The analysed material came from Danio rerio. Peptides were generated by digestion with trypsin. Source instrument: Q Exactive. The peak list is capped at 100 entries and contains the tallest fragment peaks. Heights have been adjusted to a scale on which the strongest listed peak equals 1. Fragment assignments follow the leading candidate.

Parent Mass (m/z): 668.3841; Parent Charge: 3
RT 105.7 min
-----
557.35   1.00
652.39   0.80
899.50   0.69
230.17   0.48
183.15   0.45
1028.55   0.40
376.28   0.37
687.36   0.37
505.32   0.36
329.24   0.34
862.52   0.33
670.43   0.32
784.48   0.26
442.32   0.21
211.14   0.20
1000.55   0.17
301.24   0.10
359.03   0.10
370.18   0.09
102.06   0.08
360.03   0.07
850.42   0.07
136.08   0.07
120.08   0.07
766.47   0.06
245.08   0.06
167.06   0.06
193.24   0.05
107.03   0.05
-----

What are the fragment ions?
376.28 (y1 +K(+229.16)), 505.32 (y2 +E), 652.39 (y3 +F), 862.52 (y5 +PI), 329.24 (b1 +(+229.16)-V), 442.32 (b2 +I), 557.35 (b3 +D), 670.43 (b4 +I), 784.48 (b5 +N), 899.50 (b6 +D), 1028.55 (b7 +E), 301.24 (a1), 1000.55 (a7), 183.15 (internal IP-CO), 211.14 (internal IP), 245.08 (internal DE), 102.06 (Imm-E), 120.08 (Imm-F), 230.17 (whole tag)

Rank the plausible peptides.
(+229.16)-VIDINDEIPIFEK(+229.16)
Probability correct: 99%

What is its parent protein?
Cadherin-17 precursor (cdh17, A0AB13A8W0), residues 487 to 499.

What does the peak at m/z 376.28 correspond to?
What appears at m/z 376.28 is y1, namely the last residue (K), charge 1+.